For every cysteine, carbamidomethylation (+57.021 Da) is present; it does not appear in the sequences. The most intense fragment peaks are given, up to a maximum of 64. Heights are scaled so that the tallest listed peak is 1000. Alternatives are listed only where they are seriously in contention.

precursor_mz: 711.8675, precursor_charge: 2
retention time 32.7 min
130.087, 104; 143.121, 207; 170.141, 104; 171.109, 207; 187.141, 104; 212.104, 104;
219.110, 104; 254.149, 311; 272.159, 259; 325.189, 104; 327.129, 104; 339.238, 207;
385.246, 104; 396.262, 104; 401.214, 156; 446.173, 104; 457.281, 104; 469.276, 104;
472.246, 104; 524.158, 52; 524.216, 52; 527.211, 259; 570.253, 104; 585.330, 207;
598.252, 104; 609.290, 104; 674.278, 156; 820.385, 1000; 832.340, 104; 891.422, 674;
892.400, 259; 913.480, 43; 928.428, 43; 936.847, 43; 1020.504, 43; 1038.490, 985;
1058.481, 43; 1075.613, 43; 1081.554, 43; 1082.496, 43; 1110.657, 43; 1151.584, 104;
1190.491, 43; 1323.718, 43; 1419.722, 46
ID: GLTIFAPNDEAFK
P(correct): 0.99
Close rivals: none close
Chemical formula: C66H99N15O20
Calculated mass: 1421.7191 Da
Precursor error: +1.0 ppm
Backbone bonds with an ion: 5 of 12
Protein match: Fasciclin-like arabinogalactan protein 10 (LOC101504027, A0A1S2XR35)
Location: 219-231
Taxon: Cicer arietinum
Residues the ladder does not order: G1-T3, P7-N8, D9-K13
Fragment matches:
130.087,y1-NH3
143.121,a2
212.104,PN internal
254.149,b3-H2O
272.159,b3
327.129,PND internal
385.246,b4
527.211,PNDEA internal
609.290,y5
674.278,PNDEAF internal
820.385,y7
891.422,y8
1038.490,y9
1151.584,y10

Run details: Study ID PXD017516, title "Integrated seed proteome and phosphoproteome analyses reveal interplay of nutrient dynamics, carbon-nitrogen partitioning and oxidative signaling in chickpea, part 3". Sample organism: Cicer arietinum. The enzyme used for digestion was trypsin. Measurements were performed with TripleTOF 6600 as the instrument.